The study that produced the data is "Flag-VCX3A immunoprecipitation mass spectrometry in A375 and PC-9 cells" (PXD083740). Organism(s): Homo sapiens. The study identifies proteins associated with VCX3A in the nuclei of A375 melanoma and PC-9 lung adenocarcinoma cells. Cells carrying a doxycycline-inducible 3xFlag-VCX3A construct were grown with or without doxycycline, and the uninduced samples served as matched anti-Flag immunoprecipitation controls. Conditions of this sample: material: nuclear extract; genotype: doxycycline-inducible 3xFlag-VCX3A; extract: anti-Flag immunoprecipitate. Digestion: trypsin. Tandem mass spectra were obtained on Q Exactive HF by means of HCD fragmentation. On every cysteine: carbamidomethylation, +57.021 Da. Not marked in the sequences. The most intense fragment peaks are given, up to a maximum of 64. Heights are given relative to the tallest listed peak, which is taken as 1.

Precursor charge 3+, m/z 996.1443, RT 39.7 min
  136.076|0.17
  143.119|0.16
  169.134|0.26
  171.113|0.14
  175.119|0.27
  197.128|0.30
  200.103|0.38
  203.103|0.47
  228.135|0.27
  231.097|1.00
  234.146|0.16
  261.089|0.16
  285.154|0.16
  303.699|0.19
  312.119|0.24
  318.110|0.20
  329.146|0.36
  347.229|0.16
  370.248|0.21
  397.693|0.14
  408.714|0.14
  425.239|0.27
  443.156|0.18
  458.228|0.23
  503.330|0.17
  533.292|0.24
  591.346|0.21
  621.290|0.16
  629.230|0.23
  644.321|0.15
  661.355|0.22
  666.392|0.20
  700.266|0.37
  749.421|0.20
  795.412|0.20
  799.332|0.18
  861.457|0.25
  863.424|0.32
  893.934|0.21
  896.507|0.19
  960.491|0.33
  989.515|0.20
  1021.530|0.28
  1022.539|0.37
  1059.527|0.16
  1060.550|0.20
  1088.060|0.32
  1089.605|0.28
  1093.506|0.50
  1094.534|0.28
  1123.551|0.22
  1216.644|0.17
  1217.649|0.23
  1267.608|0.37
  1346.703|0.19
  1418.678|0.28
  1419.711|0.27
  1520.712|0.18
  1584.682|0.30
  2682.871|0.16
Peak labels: 136.076 imm. Y | 175.119 y1 | 203.103 a2 | 231.097 b2 | 425.239 internal-PVLD | 458.228 b4 | 503.330 y4 | 621.290 b5 | 666.392 y5 | 795.412 y6-H2O | 863.424 b7 | 960.491 y7 | 1093.506 b9 | 1123.551 y8 | 1267.608 y10 | 1584.682 y13
Assignment: TELNYKNTEPVLDSDGSYFM(ox)YSKLR [0.99]
Modifications: oxidation on M20; Calculated mass: 2985.4066 Da; Explained intensity: 35%; Backbone bonds with an ion: 12 of 24; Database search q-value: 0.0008; Precursor neutral mass: 2985.411 Da